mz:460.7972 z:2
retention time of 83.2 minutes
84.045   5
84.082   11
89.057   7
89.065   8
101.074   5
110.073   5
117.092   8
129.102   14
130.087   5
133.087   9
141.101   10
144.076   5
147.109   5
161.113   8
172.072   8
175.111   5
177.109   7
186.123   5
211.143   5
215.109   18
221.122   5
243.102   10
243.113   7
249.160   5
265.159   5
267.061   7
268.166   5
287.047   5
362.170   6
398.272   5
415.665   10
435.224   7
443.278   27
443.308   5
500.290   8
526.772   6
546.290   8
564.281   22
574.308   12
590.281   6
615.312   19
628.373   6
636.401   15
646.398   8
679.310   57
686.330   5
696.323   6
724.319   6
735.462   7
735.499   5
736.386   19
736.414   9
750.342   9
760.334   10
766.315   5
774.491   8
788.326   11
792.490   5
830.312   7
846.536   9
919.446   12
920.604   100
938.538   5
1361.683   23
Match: [Carbamidomethyl]-KVITFKK 20% / K[Carbamidomethyl]VITFKK 20% / other 60%
Measured neutral mass: 919.580 Da
Fragment annotation, taking the likeliest candidate:
147.11	y(1)
636.40	y(5)
735.46	y(6)
186.12	b(1)
398.27	b(3)
646.40	b(5)
774.49	b(6)
129.10	y(1)-H2O
130.09	y(1)-NH3
268.17	b(2)-NH3
628.37	b(5)-H2O

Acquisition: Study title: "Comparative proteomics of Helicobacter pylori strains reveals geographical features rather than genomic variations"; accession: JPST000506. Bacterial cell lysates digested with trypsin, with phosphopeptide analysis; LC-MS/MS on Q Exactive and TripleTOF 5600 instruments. Sample conditions: organism: Helicobacter pylori. The protease here was trypsin.